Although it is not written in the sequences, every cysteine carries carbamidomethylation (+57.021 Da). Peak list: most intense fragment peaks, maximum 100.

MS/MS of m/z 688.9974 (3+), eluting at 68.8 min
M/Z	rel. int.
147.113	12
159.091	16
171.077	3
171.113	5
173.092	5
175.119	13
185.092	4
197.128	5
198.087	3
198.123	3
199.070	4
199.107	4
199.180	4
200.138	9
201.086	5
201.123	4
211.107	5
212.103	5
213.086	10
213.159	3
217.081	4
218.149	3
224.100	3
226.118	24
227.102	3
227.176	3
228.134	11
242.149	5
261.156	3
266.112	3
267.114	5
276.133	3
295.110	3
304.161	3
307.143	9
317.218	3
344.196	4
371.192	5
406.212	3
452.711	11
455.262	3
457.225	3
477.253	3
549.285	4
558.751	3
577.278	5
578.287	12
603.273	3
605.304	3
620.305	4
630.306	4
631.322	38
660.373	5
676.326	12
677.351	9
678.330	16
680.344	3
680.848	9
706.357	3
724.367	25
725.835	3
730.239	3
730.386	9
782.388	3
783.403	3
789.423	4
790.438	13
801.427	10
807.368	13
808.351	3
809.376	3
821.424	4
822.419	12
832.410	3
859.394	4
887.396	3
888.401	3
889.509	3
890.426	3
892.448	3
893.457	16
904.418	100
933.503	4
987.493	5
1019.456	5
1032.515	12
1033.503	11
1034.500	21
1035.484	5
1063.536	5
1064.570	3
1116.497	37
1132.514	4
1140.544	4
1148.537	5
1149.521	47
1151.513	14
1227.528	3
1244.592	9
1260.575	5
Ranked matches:
* KM[Oxidation]FSTLPQPDPEECTIR (99%)
Elemental formula: C88H141N23O30S2
Calculated monoisotopic mass: 2063.9656 Da
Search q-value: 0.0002
Protein: MYOF (MEDL_10205, A0A8S3QE80)
Location: 1497-1513
Organism: Mytilus edulis
Measured neutral mass: 2063.970 Da
Interpreted peaks:
| m/z | ion |
|---|---|
| 175.12 | y1 |
| 549.29 | y4 |
| 678.33 | y5 |
| 807.37 | y6 |
| 904.42 | y7 |
| 452.71 | y7^2+ |
| 1019.46 | y8 |
| 1116.50 | y9 |
| 558.75 | y9^2+ |
| 276.13 | b2 |
| 212.10 | b3^2+ |
| 724.37 | b6 |
| 821.42 | b7 |
| 887.40 | y7-17 |
| 1227.53 | y10-17 |
| 660.37 | b6-64 |
| 706.36 | b6-18 |
| 888.40 | y7-17 isotope |
Probably mixed in: VSDFQAVPGCGLK, 2+, precursor 689.35. Ions: y1 147.11, y3 317.22, y6 631.32, y7 730.39, y8 801.43

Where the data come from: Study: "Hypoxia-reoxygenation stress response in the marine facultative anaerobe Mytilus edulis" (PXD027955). The sample derives from Mytilus edulis. Sample conditions: material: digestive gland mitochondria; extract: phosphoprotein enrichment; treatment: hypoxia-reoxygenation (10 min anoxia, 15 min reoxygenation). Protein cleavage by trypsin. Acquired on Q Exactive.